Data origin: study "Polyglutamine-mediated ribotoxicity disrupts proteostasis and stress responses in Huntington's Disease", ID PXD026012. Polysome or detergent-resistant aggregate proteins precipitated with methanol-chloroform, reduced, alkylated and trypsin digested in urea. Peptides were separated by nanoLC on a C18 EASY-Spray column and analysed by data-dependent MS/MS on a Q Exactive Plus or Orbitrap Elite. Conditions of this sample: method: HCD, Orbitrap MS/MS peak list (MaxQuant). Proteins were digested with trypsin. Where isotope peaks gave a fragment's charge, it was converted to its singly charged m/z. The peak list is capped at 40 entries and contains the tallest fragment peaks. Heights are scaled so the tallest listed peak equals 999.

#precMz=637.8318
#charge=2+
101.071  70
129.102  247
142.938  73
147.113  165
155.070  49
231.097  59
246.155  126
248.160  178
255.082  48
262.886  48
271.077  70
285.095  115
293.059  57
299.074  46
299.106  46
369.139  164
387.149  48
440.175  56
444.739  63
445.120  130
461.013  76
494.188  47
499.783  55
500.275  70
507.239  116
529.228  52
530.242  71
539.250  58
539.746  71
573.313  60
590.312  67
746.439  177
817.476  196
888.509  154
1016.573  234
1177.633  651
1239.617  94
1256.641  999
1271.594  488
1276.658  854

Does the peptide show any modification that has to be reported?
No modifications to list.

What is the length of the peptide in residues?
Its length is 12 residues.

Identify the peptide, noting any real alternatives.
EEQAAAEKAVTK [0.99]

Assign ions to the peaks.
101.071 imm(Q); 129.102 y1-H2O; 147.113 y1; 231.097 a2; 248.160 y2; 369.139 b3-H2O; 387.149 b3; 440.175 b4-H2O; 499.783 y10-H2O++; 500.275 y10-NH3++; 529.228 b5; 573.313 y11++; 746.439 y7; 817.476 y8; 888.509 y9; 1016.573 y10

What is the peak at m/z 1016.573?
The identity of the m/z 1016.573 peak is y10: the last 10 residues (QAAAEKAVTK), charge 1+.

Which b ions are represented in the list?
b3 and b5.

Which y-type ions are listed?
y1, y2, y7, y8, y9, y10 and y11.

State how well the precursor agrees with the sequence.
Error -1.8 ppm vs. calculated m/z 637.8330.